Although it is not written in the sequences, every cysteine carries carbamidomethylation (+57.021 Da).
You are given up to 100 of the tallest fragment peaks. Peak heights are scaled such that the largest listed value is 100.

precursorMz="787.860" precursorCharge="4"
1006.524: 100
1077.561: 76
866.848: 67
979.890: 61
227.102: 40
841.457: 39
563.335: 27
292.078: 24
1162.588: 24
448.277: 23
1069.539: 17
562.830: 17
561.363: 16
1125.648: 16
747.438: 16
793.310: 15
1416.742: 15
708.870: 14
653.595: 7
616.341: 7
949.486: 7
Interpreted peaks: y4+ (448.277) | y5+ (561.363) | y6+ (747.438) | y8+ (949.486) | y9+ (1006.524) | y10+ (1077.561) | y13+ (1416.742) | y13++ (708.870) | b2+ (292.078) | b12++ (793.310) | b13++ (866.848) | b15++ (979.890) | b15+++ (653.595) | internal-PE (227.102)
Matches:
1. MCENPTEEDRHWFPEIAGSDWLSTIK (fairly high, 90%)
Matched intensity: 77%; Taxon: Pseudomonas putida; Observed mass: 3147.411 Da; Order taken from the database: M1-C2, E3-W12, P14-E15, S19-D20, S23-K26

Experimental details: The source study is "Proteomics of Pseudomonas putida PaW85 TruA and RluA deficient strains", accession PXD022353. Species of origin: Pseudomonas putida KT2440. Conditions of this sample: strain: PaW85 (KT2440 isogenic); material: whole cells; genotype: rluA deletion; medium: M9 glucose + casamino acids; time: mid-log phase. The protein sample was treated with trypsin for digestion. The experiment used LTQ Orbitrap XL as its mass spectrometer.